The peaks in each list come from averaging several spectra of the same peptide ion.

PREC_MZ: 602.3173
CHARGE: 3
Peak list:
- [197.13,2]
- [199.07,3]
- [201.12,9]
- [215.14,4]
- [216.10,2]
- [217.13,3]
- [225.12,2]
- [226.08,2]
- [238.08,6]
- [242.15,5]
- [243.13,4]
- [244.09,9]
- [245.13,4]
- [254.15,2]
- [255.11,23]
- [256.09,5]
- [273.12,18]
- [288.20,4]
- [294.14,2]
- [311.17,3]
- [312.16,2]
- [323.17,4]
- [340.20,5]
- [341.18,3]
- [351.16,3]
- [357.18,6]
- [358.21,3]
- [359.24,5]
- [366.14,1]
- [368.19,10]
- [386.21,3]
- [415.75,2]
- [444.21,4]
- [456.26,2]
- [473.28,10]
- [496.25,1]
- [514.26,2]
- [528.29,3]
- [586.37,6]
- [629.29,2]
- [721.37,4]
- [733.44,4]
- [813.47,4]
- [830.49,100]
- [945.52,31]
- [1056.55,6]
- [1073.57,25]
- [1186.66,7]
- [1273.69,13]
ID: M[Oxidation]AKGQSLQDPFLNALR, probability 0.99
Mods: oxidation on M1
Backbone bonds with an ion: 10 of 15
Protein: RNA-binding protein Hfq (hfq, P0A6X3)
Position in protein: 1-16
Species: Escherichia coli
Order taken from the database: M1-Q5, L15-R16
Fragment annotation: 201.12 SL internal | 216.10 QS internal | 217.13 PF-CO internal | 242.15 LQ internal | 244.09 QD internal | 245.13 PF internal | 255.11 GQS-H2O internal | 273.12 GQS internal | 288.20 y2 | 340.20 b4-CH4SO | 357.18 LQD internal | 358.21 PFL internal | 359.24 y3 | 386.21 GQSL internal | 415.75 y7++ | 444.21 SLQD internal | 456.26 y4-NH3 | 473.28 y4 | 528.29 y9-H2O++ | 586.37 y5 | 721.37 y13-NH3++ | 733.44 y6 | 813.47 y7-NH3 | 830.49 y7 | 945.52 y8 | 1056.55 y9-NH3 | 1073.57 y9 | 1186.66 y10 | 1273.69 y11

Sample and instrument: The sample was taken from Escherichia coli. MS/MS fragmentation: HCD.